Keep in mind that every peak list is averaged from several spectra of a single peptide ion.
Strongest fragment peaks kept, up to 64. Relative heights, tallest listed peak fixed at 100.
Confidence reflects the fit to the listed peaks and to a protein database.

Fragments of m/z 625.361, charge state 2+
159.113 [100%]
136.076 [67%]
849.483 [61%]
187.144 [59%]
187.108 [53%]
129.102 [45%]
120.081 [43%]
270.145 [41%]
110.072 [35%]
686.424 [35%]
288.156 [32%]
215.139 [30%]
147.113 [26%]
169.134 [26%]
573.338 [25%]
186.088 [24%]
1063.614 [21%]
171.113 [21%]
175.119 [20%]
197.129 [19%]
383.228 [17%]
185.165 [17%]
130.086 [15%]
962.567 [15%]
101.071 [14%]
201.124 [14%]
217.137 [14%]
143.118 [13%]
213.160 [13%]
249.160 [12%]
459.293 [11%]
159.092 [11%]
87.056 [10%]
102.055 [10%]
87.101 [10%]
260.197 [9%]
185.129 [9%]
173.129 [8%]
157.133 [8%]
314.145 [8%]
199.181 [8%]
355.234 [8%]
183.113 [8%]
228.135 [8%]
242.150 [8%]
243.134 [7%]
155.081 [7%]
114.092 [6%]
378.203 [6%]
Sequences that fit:
1. SVTLYLNAQIK (very high)
Calculated monoisotopic mass: 1248.7078 Da
Share of listed intensity explained: 73%
Source protein: Uroporphyrinogen decarboxylase (hemE, P29680)
Protein's organism: Escherichia coli
Peak annotations: imm(N) 87.056, imm(Q) 101.071, y1-H2O 129.102, y1-NH3 130.086, imm(Y) 136.076, y1 147.113, a2 159.113, int. VT-CO 173.129, int. VT-H2O 183.113, int. NA 186.088, b2 187.108, int. TL-CO 187.144, int. TL-H2O 197.129, int. VT 201.124, int. TL 215.139, int. LN 228.135, int. QI 242.150, y2 260.197, b3-H2O 270.145, b3 288.156, int. NAQ 314.145, int. TLY 378.203, b4-H2O 383.228, y4 459.293, y5 573.338, y6 686.424, y7 849.483, y8 962.567, y9 1063.614

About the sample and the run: Sample organism: Escherichia coli. How were the ions fragmented? By HCD.